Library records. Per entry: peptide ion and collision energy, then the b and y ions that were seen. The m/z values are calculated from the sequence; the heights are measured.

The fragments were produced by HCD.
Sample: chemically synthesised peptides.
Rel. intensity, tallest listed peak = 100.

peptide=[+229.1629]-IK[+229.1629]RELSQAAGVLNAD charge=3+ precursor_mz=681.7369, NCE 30
134.045 5 y1
205.082 17 y2
319.125 10 y3
432.209 4 y4
493.332 1 b4²⁺
593.390 1 b6²⁺
657.419 4 b7²⁺
692.937 10 b8²⁺
728.456 14 b9²⁺
756.967 65 b10²⁺
806.501 100 b11²⁺
863.043 51 b12²⁺
920.064 34 b13²⁺
955.583 1 b14²⁺

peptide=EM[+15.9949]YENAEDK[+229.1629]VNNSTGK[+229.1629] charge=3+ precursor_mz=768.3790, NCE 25
277.085 33 b2
376.276 14 y1
425.235 11 y6²⁺
433.297 52 y2
440.149 11 b3
534.345 53 y3
569.191 10 b4
621.377 58 y4
653.398 29 y8²⁺
678.303 14 b9²⁺
710.912 61 y9²⁺
727.837 16 b10²⁺
735.420 47 y5
775.433 75 y10²⁺
810.951 62 y11²⁺
841.880 7 b12²⁺
849.463 84 y6
867.973 88 y12²⁺
932.494 41 y13²⁺
948.531 25 y7
1014.026 100 y14²⁺

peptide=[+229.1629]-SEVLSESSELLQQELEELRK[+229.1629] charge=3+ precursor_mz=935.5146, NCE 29
317.202 26 b1
323.234 47 y3²⁺
376.276 38 y1
387.755 34 y4²⁺
446.245 74 b2
452.277 5 y5²⁺
508.819 44 y6²⁺
532.377 7 y2
545.313 70 b3
573.340 10 y7²⁺
637.369 18 y8²⁺
645.461 14 y3
658.397 78 b4
701.399 34 y9²⁺
745.429 30 b5
757.941 30 y10²⁺
774.503 15 y4
814.483 49 y11²⁺
874.472 49 b6
879.004 12 y12²⁺
903.546 23 y5
922.520 26 y13²⁺
961.504 26 b7
966.036 59 y14²⁺
1016.630 32 y6
1030.557 36 y15²⁺
1074.073 100 y16²⁺
1130.615 81 y17²⁺
1145.673 30 y7
1177.579 85 b9
1180.150 51 y18²⁺
1215.134 27 b19²⁺
1244.671 27 y19²⁺
1273.731 44 y8
1290.663 59 b10
1401.790 42 y9
1403.747 40 b11
1514.874 26 y10
1531.805 15 b12
1627.958 8 y11
1659.864 5 b13
1788.906 10 b14

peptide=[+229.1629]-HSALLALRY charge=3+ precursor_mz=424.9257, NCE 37
182.081 2 y1
184.118 22 b1²⁺
227.634 34 b2²⁺
263.153 16 b3²⁺
319.695 2 b4²⁺
338.182 7 y2
367.229 64 b1
451.266 23 y3
454.261 65 b2
522.303 97 y4
525.298 100 b3
635.388 72 y5
638.382 28 b4
748.472 19 y6
751.466 1 b5
819.509 3 y7

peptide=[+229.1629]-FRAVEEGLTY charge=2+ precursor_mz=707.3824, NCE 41
182.081 75 y1
283.129 46 y2
377.239 12 b1
416.748 35 b5²⁺
481.269 59 b6²⁺
509.780 100 b7²⁺
533.340 15 b2
566.322 17 b8²⁺
604.377 6 b3
616.845 3 b9²⁺
703.445 6 b4
832.488 20 b5
961.530 28 b6
1018.552 59 b7
1037.526 1 y9
1131.636 6 b8

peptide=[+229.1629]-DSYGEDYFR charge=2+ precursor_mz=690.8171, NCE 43
175.119 89 y1
322.187 11 y2
345.197 43 b1
432.229 28 b2
485.251 94 y3
595.292 18 b3
600.278 12 y4
652.314 24 b4
781.357 22 b5
786.342 13 y6
896.383 100 b6
949.405 5 y7
1036.437 36 y8
1206.515 6 b8

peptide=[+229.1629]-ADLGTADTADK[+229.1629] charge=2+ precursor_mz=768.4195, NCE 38
301.207 21 b1
376.276 100 y1
416.234 94 b2
491.303 15 y2
529.318 21 b3
562.340 14 y3
586.340 16 b4
663.387 42 y4
687.387 14 b5
758.425 10 b6
778.414 8 y5
849.452 11 y6
873.452 46 b7
950.499 5 y7
974.499 5 b8
1007.521 16 y8
1045.536 4 b9
1120.605 14 y9
1160.563 26 b10
1235.632 9 y10

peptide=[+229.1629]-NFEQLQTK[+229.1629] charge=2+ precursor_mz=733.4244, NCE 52
344.213 100 b1
376.276 19 y1
477.323 11 y2
491.282 25 b2
605.382 3 y3
620.324 33 b3
718.466 2 y4
748.383 13 b4
861.467 2 b5

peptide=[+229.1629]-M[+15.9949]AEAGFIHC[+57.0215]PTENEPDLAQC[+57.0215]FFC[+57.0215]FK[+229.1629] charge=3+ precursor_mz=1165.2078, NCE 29
376.276 36 y1
377.206 7 b1
523.344 24 y2
551.781 36 b8²⁺
577.285 11 b3
631.797 46 b9²⁺
648.322 8 b4
683.375 41 y3
705.344 7 b5
730.847 12 b11²⁺
795.368 20 b12²⁺
830.443 45 y4
831.404 31 y11²⁺
852.412 65 b6
916.911 85 b14²⁺
965.496 65 b7
977.512 35 y5
1022.951 31 b16²⁺
1079.493 19 b17²⁺
1102.555 41 b8
1115.011 22 b18²⁺
1116.519 28 y16²⁺
1137.542 61 y6
1179.041 13 b19²⁺
1196.534 18 y17²⁺
1262.586 27 b9
1265.064 17 y18²⁺
1265.601 75 y7
1336.638 57 y8
1449.722 37 y9
1559.209 5 y24²⁺
1564.749 9 y10
1661.802 100 y11
1790.844 10 y12
1832.814 5 b14
1904.887 10 y13

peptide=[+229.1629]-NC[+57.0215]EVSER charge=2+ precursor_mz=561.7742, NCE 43
175.119 100 y1
304.162 8 y2
344.213 24 b1
391.194 8 y3
490.262 27 y4
504.244 27 b2
633.286 80 b3
732.355 31 b4
779.335 13 y6
819.387 13 b5

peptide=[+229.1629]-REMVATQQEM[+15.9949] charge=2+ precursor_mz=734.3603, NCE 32
166.053 25 y1
295.096 7 y2
386.271 4 b1
408.734 3 b5²⁺
423.154 5 y3
459.257 7 b6²⁺
515.314 6 b2
523.287 31 b7²⁺
587.316 65 b8²⁺
646.354 6 b3
651.837 100 b9²⁺
723.298 2 y6
745.423 20 b4
816.460 19 b5
917.508 19 b6
1045.566 35 b7
1173.625 21 b8
1302.667 16 b9

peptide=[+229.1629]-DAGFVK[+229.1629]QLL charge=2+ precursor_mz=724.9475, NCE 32
132.102 3 y1
245.186 4 y2
345.197 25 b1
416.234 12 b2
473.256 7 b3
538.829 30 b6²⁺
602.858 99 b7²⁺
620.324 14 b4
659.400 100 b8²⁺
719.393 17 b5
730.502 14 y4
829.571 6 y5
976.639 3 y6
1033.661 8 y7
1104.698 15 y8

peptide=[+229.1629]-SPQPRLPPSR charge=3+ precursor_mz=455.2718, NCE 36
175.119 100 y1
228.632 11 y4²⁺
317.202 24 b1
359.204 13 y3
398.237 44 b5²⁺
411.751 9 y7²⁺
454.779 38 b6²⁺
456.257 60 y4
503.306 9 b7²⁺
524.307 23 y9²⁺
542.314 51 b3
551.832 5 b8²⁺
569.341 18 y5
595.348 29 b9²⁺